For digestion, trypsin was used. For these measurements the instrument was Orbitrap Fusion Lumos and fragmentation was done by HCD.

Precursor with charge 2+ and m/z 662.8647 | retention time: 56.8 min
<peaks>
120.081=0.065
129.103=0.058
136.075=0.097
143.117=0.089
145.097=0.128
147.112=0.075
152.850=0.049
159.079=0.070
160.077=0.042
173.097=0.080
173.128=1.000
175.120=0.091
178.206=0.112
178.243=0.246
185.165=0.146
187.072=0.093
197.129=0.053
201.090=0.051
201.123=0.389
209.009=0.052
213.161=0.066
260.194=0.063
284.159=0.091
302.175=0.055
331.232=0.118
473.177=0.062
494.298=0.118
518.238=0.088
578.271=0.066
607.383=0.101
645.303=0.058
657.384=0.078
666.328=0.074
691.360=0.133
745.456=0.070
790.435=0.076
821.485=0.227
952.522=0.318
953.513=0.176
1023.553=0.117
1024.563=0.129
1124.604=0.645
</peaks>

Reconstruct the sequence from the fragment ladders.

The uncharged mass of the precursor at m/z 662.8647 (2+) is 1323.715 Da.

The y ladder begins at 19.018 (water plus a proton) and is read from the C-terminus:
y1 147.112: +128.094 = K
y2 260.194: +113.082 = L/I
y3 331.232: +71.038 = A
y4 494.298: +163.066 = Y
y5 607.383: +113.085 = L/I
y7 821.485: +214.102 = maybe D + V; order not shown
y8 952.522: +131.037 = M
y9 1023.553: +71.031 = A
y10 1124.604: +101.051 = T
From: last y ion; to: whole peptide (MH+); difference: 200.12 = maybe L/I + S, or T + V; order not shown

b ions, from the N-terminus, starting at a proton (1.007):
b2 201.123: +200.116 = maybe L/I + S, or T + V; order not shown
b3 302.175: +101.052 = T

Result: [200.116 Da]TAM[214.102 Da]LYALK, incomplete where a mass is shown. Any L could be I.

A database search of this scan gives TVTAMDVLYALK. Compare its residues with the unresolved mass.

200.116: TV, 200.116 by calculation
214.102: DV, 214.095 by calculation
The peptide's calculated mass is 1323.711 Da.

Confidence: 99%
Fragment matches: 147.112 = y1, 260.194 = y2, 331.232 = y3, 494.298 = y4, 607.383 = y5, 821.485 = y7, 952.522 = y8, 1023.553 = y9, 1124.604 = y10, 201.123 = b2, 302.175 = b3, 129.103 = y1-H2O, 284.159 = b3-H2O, 173.128 = a2, 185.165 = internal VL-CO, 213.161 = internal VL, 136.075 = imm Y, 1024.563 = y9 iso1